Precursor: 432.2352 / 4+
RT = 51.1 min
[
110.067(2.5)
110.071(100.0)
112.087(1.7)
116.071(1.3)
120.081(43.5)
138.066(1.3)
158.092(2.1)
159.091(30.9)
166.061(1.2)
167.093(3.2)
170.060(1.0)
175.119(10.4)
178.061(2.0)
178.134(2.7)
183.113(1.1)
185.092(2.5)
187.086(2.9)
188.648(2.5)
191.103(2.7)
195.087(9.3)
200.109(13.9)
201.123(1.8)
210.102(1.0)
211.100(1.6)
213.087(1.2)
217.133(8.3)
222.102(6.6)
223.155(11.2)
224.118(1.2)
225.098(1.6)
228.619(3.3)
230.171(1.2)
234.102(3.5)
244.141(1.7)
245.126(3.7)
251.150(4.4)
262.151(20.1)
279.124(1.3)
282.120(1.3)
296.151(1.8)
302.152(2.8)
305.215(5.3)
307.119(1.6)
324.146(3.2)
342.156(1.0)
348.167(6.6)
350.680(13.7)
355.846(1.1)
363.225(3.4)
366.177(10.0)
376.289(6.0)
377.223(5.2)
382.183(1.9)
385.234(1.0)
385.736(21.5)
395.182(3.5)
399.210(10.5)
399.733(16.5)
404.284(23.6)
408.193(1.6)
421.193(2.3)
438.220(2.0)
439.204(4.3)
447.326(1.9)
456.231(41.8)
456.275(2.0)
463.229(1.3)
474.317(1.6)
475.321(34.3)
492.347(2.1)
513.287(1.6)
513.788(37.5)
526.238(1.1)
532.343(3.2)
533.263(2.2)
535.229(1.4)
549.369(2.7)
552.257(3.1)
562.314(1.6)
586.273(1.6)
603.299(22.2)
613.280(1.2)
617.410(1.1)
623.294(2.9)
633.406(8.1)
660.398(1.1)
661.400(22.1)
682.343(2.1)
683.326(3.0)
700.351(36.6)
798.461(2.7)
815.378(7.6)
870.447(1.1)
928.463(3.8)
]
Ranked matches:
#1 [+304.2071]-VAWHIDPFGHSR (99%)
Calculated monoisotopic mass: 1724.9072 Da | Error: +2.6 ppm | Share of listed intensity explained: 85% | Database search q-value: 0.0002 | From protein: Lysosomal alpha-mannosidase (MAN2B1, O00754) | Position in protein: 191-202
Peaks accounted for: [(110.07, "Imm-H"), (120.08, "Imm-F"), (456.23, "y4"), (513.79, "b6 2+"), (700.35, "y6"), (475.32, "b2"), (159.09, "Imm-W"), (404.28, "b1"), (603.30, "y5"), (661.40, "b3"), (262.15, "y2"), (399.73, "b4 2+"), (200.11, "y3 2+"), (350.68, "y6 2+"), (223.16, "int(HI-CO)"), (399.21, "y3"), (175.12, "y1"), (366.18, "int(HID)"), (195.09, "int(GH)"), (633.41, "a3"), (815.38, "y7"), (376.29, "a1"), (305.22, "whole tag"), (251.15, "int(HI)"), (439.20, "y4-NH3"), (928.46, "y8"), (245.13, "y2-NH3"), (395.18, "int(AWH)"), (228.62, "y4 2+"), (324.15, "int(WH)"), (167.09, "int(GH-CO)"), (552.26, "int(WHID)"), (683.33, "y6-NH3"), (302.15, "y5 2+"), (798.46, "b4"), (191.10, "y3-H2O 2+"), (185.09, "int(DP-CO)"), (533.26, "y9 2+"), (158.09, "y1-NH3"), (682.34, "y6-H2O"), (438.22, "y4-H2O"), (456.28, "b5 2+"), (382.18, "y3-NH3"), (447.33, "a2"), (296.15, "int(WH-CO)"), (112.09, "Imm-R-NH3"), (244.14, "y2-H2O"), (562.31, "b7 2+"), (408.19, "y7 2+"), (225.10, "int(HS)"), (586.27, "y5-NH3"), (282.12, "int(GHS)"), (463.23, "int(HIDP)"), (213.09, "int(DP)"), (355.85, "y9 3+"), (526.24, "int(PFGHS)"), (342.16, "int(FGH)")]

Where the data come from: The sample was prepared from Homo sapiens. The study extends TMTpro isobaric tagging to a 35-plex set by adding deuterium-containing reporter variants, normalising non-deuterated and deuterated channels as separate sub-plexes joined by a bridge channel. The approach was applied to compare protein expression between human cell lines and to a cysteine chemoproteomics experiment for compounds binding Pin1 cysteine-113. The sample: material: cells. The peptides result from digestion with trypsin. The spectra were recorded with HCD fragmentation.